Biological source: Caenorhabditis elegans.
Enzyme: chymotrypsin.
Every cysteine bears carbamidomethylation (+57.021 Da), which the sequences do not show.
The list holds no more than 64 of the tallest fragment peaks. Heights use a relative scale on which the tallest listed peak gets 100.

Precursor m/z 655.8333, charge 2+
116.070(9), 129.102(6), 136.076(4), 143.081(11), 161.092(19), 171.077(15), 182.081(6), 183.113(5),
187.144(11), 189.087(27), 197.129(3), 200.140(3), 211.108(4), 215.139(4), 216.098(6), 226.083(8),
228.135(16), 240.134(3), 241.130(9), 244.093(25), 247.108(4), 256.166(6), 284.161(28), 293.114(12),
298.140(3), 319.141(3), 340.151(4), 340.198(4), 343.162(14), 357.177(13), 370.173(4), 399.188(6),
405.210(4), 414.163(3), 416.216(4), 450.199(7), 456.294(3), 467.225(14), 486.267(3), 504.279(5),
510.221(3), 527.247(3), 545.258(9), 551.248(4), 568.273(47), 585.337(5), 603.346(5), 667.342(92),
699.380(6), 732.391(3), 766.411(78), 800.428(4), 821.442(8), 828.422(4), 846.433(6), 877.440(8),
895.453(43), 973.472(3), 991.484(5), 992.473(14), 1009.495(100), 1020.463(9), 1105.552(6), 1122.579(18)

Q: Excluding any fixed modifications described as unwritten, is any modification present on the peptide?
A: Negative.

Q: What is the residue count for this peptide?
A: Residue count: 11.

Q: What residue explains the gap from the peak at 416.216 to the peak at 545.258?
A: The spacing comes out at 129.042. That corresponds to glutamate (E), residue mass 129.043.

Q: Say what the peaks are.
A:
* 182.081 = y1 +Y
* 467.225 = y3 +RE
* 568.273 = y4 +T
* 667.342 = y5 +V
* 766.411 = y6 +V
* 895.453 = y7 +E
* 1009.495 = y8 +N
* 1122.579 = y9 +I
* 189.087 = b2 +ST
* 416.216 = b4 +IN
* 545.258 = b5 +E
* 293.114 = y2-H2O
* 450.199 = y3-NH3
* 551.248 = y4-NH3
* 877.440 = y7-H2O
* 991.484 = y8-H2O
* 992.473 = y8-NH3
* 1105.552 = y9-NH3
* 171.077 = b2-H2O
* 284.161 = b3-H2O
* 399.188 = b4-NH3
* 527.247 = b5-H2O
* 161.092 = a2
* 187.144 = internal TI-CO
* 197.129 = internal TI-H2O
* 200.140 = internal IN-CO
* 215.139 = internal TI
* 216.098 = internal NE-CO
* 226.083 = internal NE-H2O
* 228.135 = internal IN
* 244.093 = internal NE
* 343.162 = internal NEV
* 357.177 = internal INE
* 456.294 = internal VVTR
* 486.267 = internal VTRE
* 136.076 = imm Y

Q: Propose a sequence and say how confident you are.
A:
* STINEVVTREY (prob. 99%)

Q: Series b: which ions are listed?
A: b2, b4 and b5.

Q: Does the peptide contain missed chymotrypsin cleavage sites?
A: Count: 0.

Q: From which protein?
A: Large ribosomal subunit protein eL31 (rpl-31, Q9U332), residues 11 to 21.

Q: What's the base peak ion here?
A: m/z 1009.495 represents y8, namely the last 8 residues (NEVVTREY), charge 1+.